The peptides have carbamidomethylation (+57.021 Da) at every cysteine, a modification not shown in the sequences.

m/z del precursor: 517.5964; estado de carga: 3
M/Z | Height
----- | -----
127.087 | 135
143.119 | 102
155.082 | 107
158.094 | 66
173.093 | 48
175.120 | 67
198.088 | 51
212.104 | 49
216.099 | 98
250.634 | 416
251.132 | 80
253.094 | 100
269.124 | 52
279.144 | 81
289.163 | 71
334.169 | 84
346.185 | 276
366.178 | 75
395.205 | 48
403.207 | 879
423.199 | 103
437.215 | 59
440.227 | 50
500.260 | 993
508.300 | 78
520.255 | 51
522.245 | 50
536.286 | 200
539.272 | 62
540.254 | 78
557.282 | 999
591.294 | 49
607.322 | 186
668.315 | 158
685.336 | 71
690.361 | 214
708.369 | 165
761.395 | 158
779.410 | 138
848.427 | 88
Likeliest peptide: AVDHLATASQGPGGGGR, 99%
Modifications: none | Theoretical neutral mass: 1549.7597 Da | Error: +4.9 ppm | Share of listed intensity explained: 93% | Backbone bonds with an ion: 12 of 16 | From protein: TBC1 domain family member 25 (TBC1D25, Q3MII6) | Protein positions: 484-500 | Species: Homo sapiens | Precursor neutral mass: 1549.767 Da | Order not shown by the fragments: A1-H4
Assigned peaks: y7+ = 557.282 | y6+ = 500.260 | y5+ = 403.207 | y6++ = 250.634 | y4+ = 346.185 | b7-H2O+ = 690.361 | b5+ = 536.286 | b6+ = 607.322 | b7+ = 708.369 | b8-H2O+ = 761.395 | y8-NH3+ = 668.315 | b8+ = 779.410 | int GP-CO = 127.087 | int GP = 155.082 | b4+ = 423.199 | a2+ = 143.119 | int DH = 253.094 | int SQ = 216.099 | b9-H2O+ = 848.427 | y7++ = 279.144 | y7-NH3+ = 540.254 | int DHL = 366.178 | y8+ = 685.336 | y3+ = 289.163 | y1+ = 175.120 | y1-NH3+ = 158.094 | int DHLA = 437.215 | int GPGG = 269.124 | int SQ-H2O = 198.088 | b4++ = 212.104 | a4+ = 395.205 | int AT = 173.093

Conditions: Material from Homo sapiens was analysed. Fragmented by HCD.